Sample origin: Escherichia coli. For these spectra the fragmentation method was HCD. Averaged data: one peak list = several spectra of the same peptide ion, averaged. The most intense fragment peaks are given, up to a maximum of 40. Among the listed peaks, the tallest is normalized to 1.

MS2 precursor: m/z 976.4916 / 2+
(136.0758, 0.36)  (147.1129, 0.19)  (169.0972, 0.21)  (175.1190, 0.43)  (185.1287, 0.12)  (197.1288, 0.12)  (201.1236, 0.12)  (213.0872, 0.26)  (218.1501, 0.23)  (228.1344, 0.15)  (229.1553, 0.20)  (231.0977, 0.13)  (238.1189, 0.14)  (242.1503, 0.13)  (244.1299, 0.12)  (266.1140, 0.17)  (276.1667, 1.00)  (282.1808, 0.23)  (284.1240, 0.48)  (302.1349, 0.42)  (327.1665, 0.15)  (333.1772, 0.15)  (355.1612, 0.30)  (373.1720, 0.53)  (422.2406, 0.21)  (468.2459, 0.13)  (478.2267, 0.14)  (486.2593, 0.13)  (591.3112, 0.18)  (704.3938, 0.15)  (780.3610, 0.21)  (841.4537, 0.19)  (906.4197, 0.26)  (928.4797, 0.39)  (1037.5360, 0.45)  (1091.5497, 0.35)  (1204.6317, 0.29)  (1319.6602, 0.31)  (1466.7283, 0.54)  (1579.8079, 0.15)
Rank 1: ETAAIFDLYSHLLSDTR
P(correct): 99%
Modifications: none
Monoisotopic mass: 1950.9687 Da
Explained intensity: 69%
Cleavages seen: 14 of 16
Residues whose order the peaks leave open: E1-T2, S14-D15
Interpreted peaks:
  136.0758 immonium Y
  175.1190 y1
  185.1287 int AI
  201.1236 int LS
  213.0872 b2-H2O
  231.0977 b2
  244.1299 int TAA
  276.1667 y2
  284.1240 b3-H2O
  302.1349 b3
  355.1612 b4-H2O
  373.1720 b4
  468.2459 b5-H2O
  478.2267 y4
  486.2593 b5
  591.3112 y5
  704.3938 y6
  841.4537 y7
  928.4797 y8
  1091.5497 y9
  1204.6317 y10
  1319.6602 y11
  1466.7283 y12
  1579.8079 y13